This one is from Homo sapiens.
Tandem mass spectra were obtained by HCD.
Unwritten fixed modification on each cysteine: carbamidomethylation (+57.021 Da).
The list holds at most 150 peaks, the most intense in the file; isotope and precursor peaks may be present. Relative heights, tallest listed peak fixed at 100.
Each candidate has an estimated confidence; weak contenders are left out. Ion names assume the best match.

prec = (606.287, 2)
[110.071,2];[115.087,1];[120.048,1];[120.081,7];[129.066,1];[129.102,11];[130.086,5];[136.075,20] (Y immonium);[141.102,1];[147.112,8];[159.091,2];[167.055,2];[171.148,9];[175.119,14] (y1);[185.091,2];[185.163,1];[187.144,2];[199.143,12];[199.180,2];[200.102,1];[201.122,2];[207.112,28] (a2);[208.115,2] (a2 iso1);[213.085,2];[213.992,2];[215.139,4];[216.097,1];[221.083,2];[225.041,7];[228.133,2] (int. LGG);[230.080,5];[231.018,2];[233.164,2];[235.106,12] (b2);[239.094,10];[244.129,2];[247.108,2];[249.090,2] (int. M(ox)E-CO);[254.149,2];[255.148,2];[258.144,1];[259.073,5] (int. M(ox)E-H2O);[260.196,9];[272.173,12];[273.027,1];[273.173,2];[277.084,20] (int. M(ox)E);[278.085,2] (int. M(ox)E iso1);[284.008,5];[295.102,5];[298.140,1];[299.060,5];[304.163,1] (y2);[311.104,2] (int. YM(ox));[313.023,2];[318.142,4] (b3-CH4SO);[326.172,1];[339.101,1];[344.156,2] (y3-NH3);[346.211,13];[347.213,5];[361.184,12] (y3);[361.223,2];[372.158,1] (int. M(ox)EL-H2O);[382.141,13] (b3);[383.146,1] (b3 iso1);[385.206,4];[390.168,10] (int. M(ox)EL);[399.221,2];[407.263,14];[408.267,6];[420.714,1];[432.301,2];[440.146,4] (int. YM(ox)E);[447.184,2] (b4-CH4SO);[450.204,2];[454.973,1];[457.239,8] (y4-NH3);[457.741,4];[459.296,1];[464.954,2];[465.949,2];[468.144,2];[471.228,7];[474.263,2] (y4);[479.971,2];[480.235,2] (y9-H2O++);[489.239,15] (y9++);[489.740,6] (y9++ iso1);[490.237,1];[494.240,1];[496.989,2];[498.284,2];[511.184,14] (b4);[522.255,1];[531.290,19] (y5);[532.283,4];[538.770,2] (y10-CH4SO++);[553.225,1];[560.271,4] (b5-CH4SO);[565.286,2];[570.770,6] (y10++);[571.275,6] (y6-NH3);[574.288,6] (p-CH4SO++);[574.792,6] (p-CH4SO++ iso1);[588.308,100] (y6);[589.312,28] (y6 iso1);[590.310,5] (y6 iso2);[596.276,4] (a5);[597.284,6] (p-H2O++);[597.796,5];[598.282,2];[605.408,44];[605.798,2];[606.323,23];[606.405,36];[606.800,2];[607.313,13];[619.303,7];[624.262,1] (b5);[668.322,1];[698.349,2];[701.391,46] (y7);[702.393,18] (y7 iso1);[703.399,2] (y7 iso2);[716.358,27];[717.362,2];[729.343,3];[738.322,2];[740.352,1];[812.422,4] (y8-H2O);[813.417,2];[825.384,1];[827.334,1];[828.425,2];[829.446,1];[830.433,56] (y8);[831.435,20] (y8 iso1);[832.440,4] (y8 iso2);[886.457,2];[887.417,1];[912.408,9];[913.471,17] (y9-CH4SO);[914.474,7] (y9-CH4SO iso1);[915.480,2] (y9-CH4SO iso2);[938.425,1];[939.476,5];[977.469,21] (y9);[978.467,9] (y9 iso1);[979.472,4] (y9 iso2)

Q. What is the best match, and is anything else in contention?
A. AYM(ox)ELGGLGER
Est. probability: 0.99

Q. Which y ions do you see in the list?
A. y1, y2, y3, y4, y5, y6, y7, y8, y9 and y10.

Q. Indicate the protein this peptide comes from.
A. Sodium/potassium-transporting ATPase subunit alpha-2 (ATP1A2, P50993), residues 538 to 548 (not unique: other genes encoding it, 1).

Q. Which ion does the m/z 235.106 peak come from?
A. m/z 235.106, ion b2, the first 2 residues (AY), charge 1+.

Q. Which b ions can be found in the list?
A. b2, b3, b4 and b5.